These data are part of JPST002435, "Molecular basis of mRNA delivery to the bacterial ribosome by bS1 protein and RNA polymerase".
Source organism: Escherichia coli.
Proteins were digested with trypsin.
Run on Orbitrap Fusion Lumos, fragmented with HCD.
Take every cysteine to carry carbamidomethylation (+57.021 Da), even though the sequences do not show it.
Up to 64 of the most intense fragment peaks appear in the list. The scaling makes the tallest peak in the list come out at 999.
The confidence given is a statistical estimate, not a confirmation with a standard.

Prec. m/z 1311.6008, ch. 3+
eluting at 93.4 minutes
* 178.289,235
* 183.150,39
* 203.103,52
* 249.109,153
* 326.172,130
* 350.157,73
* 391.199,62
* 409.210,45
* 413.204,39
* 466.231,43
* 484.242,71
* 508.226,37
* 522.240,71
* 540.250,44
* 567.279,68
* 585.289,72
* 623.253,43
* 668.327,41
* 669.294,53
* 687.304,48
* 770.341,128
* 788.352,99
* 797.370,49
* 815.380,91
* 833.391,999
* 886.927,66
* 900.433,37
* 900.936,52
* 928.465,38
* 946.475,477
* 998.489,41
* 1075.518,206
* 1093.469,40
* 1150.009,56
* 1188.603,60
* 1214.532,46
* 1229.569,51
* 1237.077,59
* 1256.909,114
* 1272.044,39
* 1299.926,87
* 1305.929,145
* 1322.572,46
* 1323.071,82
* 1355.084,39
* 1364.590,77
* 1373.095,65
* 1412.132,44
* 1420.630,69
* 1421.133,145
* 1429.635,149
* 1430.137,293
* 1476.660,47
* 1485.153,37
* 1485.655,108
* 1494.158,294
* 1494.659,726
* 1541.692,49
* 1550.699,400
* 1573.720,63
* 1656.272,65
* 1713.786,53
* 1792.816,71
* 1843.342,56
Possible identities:
1) EPISMETPIGDDEDSHLGDFIEDTTLELPLDSATTE, fairly confident
Modified residues: none
Formula: C167H258N38O69S
Share of listed intensity explained: 78%
Bond coverage: 16 of 35
Neutral mass: 3931.781 Da
Peak identities:
249.11  y_2
350.16  y_3
508.23  y_5
623.25  y_6
833.39  y_8
946.48  y_9
1075.52  y_10
1188.60  y_11
687.30  b_6
788.35  b_7
998.49  b_9
1093.47  b_20^2+
1150.01  b_21^2+
1214.53  b_22^2+
1272.04  b_23^2+
1322.57  b_24^2+
1373.10  b_25^2+
1429.64  b_26^2+
1494.16  b_27^2+
1550.70  b_28^2+
815.38  y_8-H2O
928.47  y_9-H2O
409.21  b_4-H2O
540.25  b_5-H2O
669.29  b_6-H2O
770.34  b_7-H2O
1420.63  b_26-H2O^2+
1485.15  b_27-H2O^2+
1541.69  b_28-H2O^2+
1305.93  p-NH3^3+
203.10  int(TT)
326.17  int(PLD)
413.20  int(PLDS)
484.24  int(PLDSA)
585.29  int(PLDSAT)
1323.07  b_24^2+ 13C
1421.13  b_26-H2O^2+ 13C
1430.14  b_26^2+ 13C
1485.66  b_27-H2O^2+ 13C
1494.66  b_27^2+ 13C